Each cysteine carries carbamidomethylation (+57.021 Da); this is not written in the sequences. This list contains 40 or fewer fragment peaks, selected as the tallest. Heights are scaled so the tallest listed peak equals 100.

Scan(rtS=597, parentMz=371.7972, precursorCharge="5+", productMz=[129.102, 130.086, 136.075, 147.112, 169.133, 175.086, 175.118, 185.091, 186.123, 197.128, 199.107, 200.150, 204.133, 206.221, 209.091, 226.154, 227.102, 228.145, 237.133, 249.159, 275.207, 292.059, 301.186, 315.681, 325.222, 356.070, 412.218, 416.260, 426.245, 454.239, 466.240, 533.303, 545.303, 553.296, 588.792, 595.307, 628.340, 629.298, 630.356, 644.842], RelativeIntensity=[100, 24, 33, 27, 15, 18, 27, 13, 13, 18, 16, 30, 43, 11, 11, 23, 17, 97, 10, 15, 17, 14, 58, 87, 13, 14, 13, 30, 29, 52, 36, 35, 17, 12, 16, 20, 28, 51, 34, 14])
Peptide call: RAPEPKPEFHVHEPGK - confident
Mods: none | Molecular formula: C84H127N25O23 | Calculated mass: 1853.9537 Da | Explained intensity: 47% | Cleavages seen: 8 of 15 | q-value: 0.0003 | From protein: Titin (Ttn, A2ASS6) | Position in protein: 1947-1962 | Precursor neutral mass: 1853.950 Da
Matched peaks: 129.10: y1-H2O | 130.09: y1-NH3 | 147.11: y1 | 186.12: y2-H2O | 200.15: a2 | 204.13: y2 | 228.15: b2 | 301.19: y3 | 412.22: y4-H2O | 426.25: a4 | 454.24: b4 | 588.79: y10²⁺ | 595.31: b10²⁺ | 644.84: b11²⁺

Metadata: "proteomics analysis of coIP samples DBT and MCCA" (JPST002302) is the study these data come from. The sample was taken from Mus musculus. Recorded for this sample: genotype: wild type; treatment: anti-MCCA antibody pull-down. Enzyme used for proteolysis: trypsin. Instrument: Q Exactive; fragmentation: HCD.